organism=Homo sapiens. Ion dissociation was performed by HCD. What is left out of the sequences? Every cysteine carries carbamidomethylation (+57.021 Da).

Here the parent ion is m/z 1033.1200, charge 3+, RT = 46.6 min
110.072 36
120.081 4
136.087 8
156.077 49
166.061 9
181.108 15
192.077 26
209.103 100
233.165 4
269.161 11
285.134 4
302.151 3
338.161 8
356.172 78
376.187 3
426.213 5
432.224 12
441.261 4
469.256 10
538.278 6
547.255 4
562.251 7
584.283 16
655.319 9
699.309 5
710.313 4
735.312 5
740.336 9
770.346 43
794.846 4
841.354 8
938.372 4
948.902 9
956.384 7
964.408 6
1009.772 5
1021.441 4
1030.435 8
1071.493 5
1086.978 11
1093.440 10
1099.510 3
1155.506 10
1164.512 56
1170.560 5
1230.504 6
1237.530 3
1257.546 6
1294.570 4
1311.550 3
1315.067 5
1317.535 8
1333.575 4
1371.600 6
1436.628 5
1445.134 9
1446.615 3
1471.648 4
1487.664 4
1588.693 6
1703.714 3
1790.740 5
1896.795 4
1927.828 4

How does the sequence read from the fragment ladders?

The precursor at m/z 1033.1200 with charge 3+ has a neutral mass of 3096.338 Da.

For the y series, read from the C-terminus and start from water plus a proton (19.018):
y1 156.077: +137.059 = H
y2 269.161: +113.084 = L/I
y3 432.224: +163.063 = Y
y4 547.255: +115.031 = D
y5 710.313: +163.058 = Y
y6 841.354: +131.041 = M
y7 956.384: +115.030 = D
y8 1093.440: +137.056 = H
y9 1230.504: +137.064 = H
y10 1317.535: +87.031 = S
y(n) 1588.693: +271.158 = a gap that this step does not resolve
y(n) 1703.714: +115.021 = D
y(n) 1790.740: +87.026 = S
Subtracting the last y ion from MH+: 1306.61 = a gap that this step does not resolve

b-ion series, N-terminus onward, starting at 1.007 (a proton):
b2 209.103: +208.096 = possibly A + H
b3 356.172: +147.069 = F
b4 469.256: +113.084 = L/I
b5 584.283: +115.027 = D
b6 655.319: +71.036 = A
b7 770.346: +115.027 = D
b(n) 1071.493: +301.147 = a gap that this step does not resolve
b(n) 1170.560: +99.067 = V

From b 1170.560, y 1790.740 and the neutral mass: 137.05 = H

Putting the steps together: [208.096 Da]FLDAD[301.147 Da]VHSD[271.158 Da]SHHDMYDYLH. This is not a full sequence. Mass does not tell L from I, so L stands for either.

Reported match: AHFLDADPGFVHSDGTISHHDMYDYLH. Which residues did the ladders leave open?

208.096 = AH (calculated 208.096)
301.147 = PGF (calculated 301.143)
271.158 = GTI (calculated 271.153)
Whole peptide: calculated 3096.346 Da, measured 3096.338.

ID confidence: confident
Assignments: 156.077 -> y1, 269.161 -> y2, 432.224 -> y3, 547.255 -> y4, 710.313 -> y5, 841.354 -> y6, 956.384 -> y7, 1093.440 -> y8, 1230.504 -> y9, 1317.535 -> y10, 1588.693 -> y13, 794.846 -> y13^2+, 1703.714 -> y14, 1790.740 -> y15, 964.408 -> y16^2+, 1164.512 -> y20^2+, 1257.546 -> y22^2+, 1315.067 -> y23^2+, 1371.600 -> y24^2+, 1445.134 -> y25^2+, 209.103 -> b2, 356.172 -> b3, 469.256 -> b4, 584.283 -> b5, 655.319 -> b6, 770.346 -> b7, 1071.493 -> b10, 1170.560 -> b11, 1333.575 -> b24^2+, 1471.648 -> b26^2+, 938.372 -> y7-H2O, 1155.506 -> y20-H2O^2+, 338.161 -> b3-H2O, 181.108 -> a2, 441.261 -> a4, 285.134 -> internal-HF, 302.151 -> internal-PGF, 376.187 -> internal-FLD, 538.278 -> internal-PGFVH, 110.072 -> immonium H, 120.081 -> immonium F